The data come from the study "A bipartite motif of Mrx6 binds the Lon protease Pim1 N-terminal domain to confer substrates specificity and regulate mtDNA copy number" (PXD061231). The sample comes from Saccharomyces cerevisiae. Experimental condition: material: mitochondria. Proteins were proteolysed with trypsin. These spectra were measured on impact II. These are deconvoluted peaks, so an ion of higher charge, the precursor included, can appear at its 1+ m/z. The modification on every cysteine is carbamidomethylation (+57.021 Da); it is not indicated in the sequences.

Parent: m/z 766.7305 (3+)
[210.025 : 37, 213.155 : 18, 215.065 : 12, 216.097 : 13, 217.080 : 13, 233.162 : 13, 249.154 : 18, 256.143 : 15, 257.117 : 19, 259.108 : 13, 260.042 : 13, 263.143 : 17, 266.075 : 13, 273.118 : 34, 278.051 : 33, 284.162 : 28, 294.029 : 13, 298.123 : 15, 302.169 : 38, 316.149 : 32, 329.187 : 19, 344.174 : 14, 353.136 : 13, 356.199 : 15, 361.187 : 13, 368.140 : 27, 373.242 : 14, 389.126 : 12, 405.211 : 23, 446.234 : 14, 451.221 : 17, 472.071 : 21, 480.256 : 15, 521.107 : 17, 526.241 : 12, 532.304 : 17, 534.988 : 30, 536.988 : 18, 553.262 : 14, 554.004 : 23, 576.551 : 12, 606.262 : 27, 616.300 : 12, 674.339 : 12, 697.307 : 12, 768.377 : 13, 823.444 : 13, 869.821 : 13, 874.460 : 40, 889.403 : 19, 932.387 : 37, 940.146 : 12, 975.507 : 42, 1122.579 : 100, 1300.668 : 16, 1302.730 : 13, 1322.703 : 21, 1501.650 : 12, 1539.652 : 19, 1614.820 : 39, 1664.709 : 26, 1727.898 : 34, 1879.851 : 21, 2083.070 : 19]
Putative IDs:
* NTGAQVIVSGAYWKEADTFLK, good
Modifications: none
Monoisotopic mass: 2297.1692 Da
Mass error: +0.2 ppm
Species: Saccharomyces cerevisiae
Labelled peaks: 1300.668 y10, 1614.820 y14, 1727.898 y15, 2083.070 y19, 216.097 b2, 273.118 b3, 553.262 b6-H2O